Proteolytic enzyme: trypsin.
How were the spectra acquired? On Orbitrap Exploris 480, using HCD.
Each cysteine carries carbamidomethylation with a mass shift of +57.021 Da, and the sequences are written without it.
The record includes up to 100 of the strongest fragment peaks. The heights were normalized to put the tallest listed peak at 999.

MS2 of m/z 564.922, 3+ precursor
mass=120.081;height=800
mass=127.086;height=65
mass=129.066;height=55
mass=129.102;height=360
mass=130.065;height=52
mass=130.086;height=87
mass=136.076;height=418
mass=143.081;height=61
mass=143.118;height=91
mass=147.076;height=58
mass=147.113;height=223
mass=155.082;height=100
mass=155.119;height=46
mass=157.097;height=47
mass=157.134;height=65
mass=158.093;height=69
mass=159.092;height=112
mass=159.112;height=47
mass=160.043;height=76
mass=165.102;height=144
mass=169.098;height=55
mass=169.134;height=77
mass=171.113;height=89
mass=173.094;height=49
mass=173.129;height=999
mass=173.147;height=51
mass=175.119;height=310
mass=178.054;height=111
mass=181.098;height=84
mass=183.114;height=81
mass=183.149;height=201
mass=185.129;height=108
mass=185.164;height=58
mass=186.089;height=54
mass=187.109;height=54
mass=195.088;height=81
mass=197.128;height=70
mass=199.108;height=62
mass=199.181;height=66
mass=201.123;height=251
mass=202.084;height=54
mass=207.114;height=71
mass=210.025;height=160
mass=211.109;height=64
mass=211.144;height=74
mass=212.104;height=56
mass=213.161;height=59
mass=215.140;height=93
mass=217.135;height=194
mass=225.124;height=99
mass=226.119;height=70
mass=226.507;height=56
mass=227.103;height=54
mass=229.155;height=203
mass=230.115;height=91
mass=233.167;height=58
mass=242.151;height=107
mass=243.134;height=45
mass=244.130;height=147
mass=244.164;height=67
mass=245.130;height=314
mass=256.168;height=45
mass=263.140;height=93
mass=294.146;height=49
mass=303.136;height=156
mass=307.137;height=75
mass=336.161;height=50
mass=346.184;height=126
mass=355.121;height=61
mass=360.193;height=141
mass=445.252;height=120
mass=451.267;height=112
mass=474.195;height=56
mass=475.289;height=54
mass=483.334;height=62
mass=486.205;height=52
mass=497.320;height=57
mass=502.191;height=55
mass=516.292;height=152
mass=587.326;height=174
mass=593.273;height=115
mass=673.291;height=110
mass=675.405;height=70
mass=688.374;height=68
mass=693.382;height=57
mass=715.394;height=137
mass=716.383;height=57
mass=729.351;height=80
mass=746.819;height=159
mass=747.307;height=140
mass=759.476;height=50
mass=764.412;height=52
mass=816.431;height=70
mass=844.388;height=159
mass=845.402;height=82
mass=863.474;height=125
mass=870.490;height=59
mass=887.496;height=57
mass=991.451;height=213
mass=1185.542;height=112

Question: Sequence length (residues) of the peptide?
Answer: It has 13 residues.

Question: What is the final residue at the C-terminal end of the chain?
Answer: R = arginine.

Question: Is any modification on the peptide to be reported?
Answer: No, there is none to report.

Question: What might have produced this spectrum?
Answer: SLFCGHFDYDYLR
Chance of being right: 0.99
Alternative assignments: none found

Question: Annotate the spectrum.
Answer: imm. F (120.081); imm. Y (136.076); y1-NH3 (158.093); a2 (173.129); y1 (175.119); b2-H2O (183.114); b2 (201.123); internal CGH (355.121); y3 (451.267); internal FCGH (502.191); y9++ (593.273); y10++ (673.291); y5 (729.351); y11++ (746.819); y6 (844.388); y7 (991.451); y9 (1185.542)

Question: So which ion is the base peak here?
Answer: m/z 173.129 is due to a2, that is, the first 2 residues (SL), charge 1+, minus CO.

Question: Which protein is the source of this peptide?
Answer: Nucleolar GTP-binding protein 1 (NOG1, A0ABP0D289, Sporothrix eucalyptigena), residues 203 to 215 (other genes whose proteins hold it: 1).

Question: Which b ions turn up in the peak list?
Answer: b2.

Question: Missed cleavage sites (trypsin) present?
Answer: Missed cleavages: none.